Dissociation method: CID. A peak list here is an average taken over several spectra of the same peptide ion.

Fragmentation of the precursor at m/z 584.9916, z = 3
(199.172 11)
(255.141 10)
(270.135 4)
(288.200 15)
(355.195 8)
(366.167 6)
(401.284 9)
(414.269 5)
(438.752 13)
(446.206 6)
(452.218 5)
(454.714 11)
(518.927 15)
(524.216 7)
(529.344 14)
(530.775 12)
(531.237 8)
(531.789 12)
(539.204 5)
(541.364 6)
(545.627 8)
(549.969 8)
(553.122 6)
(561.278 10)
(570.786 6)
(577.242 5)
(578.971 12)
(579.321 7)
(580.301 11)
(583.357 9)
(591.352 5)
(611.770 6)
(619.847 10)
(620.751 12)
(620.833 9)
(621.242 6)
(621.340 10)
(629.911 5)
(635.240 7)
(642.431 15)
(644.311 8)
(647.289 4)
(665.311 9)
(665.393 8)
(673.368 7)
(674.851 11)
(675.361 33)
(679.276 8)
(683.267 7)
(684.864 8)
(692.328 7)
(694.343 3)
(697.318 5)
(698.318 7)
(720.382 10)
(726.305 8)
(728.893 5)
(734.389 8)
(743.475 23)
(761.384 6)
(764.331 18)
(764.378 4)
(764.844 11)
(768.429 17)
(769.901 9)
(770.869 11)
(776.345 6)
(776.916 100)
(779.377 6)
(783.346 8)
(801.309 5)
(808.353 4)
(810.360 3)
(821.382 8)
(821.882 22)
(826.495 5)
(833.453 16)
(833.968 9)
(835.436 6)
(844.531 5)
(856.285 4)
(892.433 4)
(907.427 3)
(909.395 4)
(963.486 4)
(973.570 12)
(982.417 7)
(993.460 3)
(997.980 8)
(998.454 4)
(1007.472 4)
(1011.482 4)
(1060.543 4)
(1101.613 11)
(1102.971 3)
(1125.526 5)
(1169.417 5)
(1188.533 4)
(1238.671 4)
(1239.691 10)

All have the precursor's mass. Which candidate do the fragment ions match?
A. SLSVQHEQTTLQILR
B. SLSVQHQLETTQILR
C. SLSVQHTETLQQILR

A fits best.

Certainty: almost certain
Annotated peaks: 776.92 [y13^2+] | 675.36 [y11-NH3^2+] | 743.48 [y6] | 764.33 [b7-NH3] | 768.43 [y13-NH3^2+] | 833.45 [y14^2+] | 642.43 [y5] | 288.20 [y2] | 529.34 [y4] | 578.97 [prec-H2O^3+] | 674.85 [y11-H2O^2+] | 1101.61 [y9] | 619.85 [y10^2+] | 401.28 [y3] | 833.97 [y14^2+ iso1] | 579.32 [prec-NH3^3+] | 446.21 [b8-H2O^2+] | 452.22 [internal-SVQH] | 826.50 [y7-H2O] | 844.53 [y7] | 270.14 [b3-H2O] | 1238.67 [y10] | 892.43 [b8-NH3] | 993.46 [b9-NH3]